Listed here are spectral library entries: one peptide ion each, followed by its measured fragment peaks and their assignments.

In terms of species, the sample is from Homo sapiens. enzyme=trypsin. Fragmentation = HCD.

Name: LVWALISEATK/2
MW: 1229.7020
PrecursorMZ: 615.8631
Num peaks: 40
120.082 132
129.104 102 y1-H2O
136.077 287
145.062 101
147.114 69 y1
159.093 338 imm. W
171.078 61
175.121 152
185.167 447 a2
213.162 175 b2
216.100 152
230.131 71
235.110 73
258.127 119
274.190 205
277.158 64
315.043 68
319.200 67 y3
351.169 107
371.210 81 int. WAL
379.165 138
464.253 93
470.279 97 b4
474.239 76
492.247 137
501.277 87 y9-NH3^2+
535.278 220 y5
627.389 999
631.346 72
648.362 251 y6
740.476 394
759.436 92
760.405 87
761.449 329 y7
832.488 306 y8
847.422 227
853.560 332
858.509 119
1016.620 154
1018.569 403 y9
Certainty: 99%

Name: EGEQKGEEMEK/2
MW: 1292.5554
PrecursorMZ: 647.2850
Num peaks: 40
147.113 192 y1
169.061 80 b2-H2O
187.072 65 b2
232.140 51
240.098 60
240.134 125
258.146 117 y2-H2O
276.159 111 y2
298.104 131 b3-H2O
315.131 80 int. GEQ
316.116 68 b3
407.198 130 y3
426.163 63 b4-H2O
480.728 71 y8-H2O^2+
481.225 100 y8-NH3^2+
489.732 30 y8^2+
536.244 102 y4
537.238 75
582.765 201 y10^2+
629.766 93
630.272 117
638.281 999 p-H2O^2+
642.318 143
642.653 77
665.287 30 y5
704.295 62 y6-H2O
722.304 544 y6
750.365 68
758.333 52 b7
837.374 33
850.396 285 y7
869.363 52 b8-H2O
871.921 94
887.374 73 b8
907.440 125
961.422 81 y8-NH3
970.357 29
978.454 72 y8
1018.406 65 b9
1147.464 81 b10
Certainty: 99%